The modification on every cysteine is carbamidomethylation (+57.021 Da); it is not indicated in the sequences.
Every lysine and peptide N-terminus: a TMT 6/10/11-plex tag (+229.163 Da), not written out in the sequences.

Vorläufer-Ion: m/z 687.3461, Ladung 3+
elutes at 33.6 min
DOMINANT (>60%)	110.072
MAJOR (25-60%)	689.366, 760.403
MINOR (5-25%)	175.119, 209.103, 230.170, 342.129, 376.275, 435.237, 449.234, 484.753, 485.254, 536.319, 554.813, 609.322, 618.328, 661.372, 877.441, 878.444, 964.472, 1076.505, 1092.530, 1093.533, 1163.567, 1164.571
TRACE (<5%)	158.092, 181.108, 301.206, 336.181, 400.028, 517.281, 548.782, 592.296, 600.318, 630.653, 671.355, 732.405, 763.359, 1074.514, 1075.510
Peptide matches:
1. ASETAAHAQSPEDLTFR	0.99
Modifications: only the fixed ones; Molecular formula: C85[13C]4H139N24[15N]O31; Calculated monoisotopic mass: 2059.0173 Da; Precursor mass error: -0.4 ppm; Explained intensity: 82%; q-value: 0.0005; Protein: THUMP domain containing 2 (Thumpd2, A0A0G2KA02); Observed mass: 2059.016 Da; Order not shown by the fragments: S2-E3, P11-D13, L14-F16
Interpreted peaks:
mz,ion
110.072,H immonium
158.092,y1-NH3
175.119,y1
181.108,int(AH-CO)
209.103,int(AH)
230.170,cleaved tag
301.206,b1
342.129,int(PED)
449.234,b7++
484.753,b8++
517.281,b3
536.319,y4
548.782,b9++
592.296,b10++
600.318,b4-H2O
618.328,b4
661.372,a5
671.355,b5-H2O
689.366,b5
732.405,a6
760.403,b6
763.359,y6-NH3
877.441,y7
964.472,y8
1074.514,y9-H2O
1075.510,y9-NH3
1076.505,y9-NH3 isotope
1092.530,y9
1093.533,y9 isotope
1163.567,y10

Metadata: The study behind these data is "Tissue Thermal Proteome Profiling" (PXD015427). The sample originates from Rattus norvegicus. Cleavage enzyme: trypsin. Measured on Q Exactive (HCD).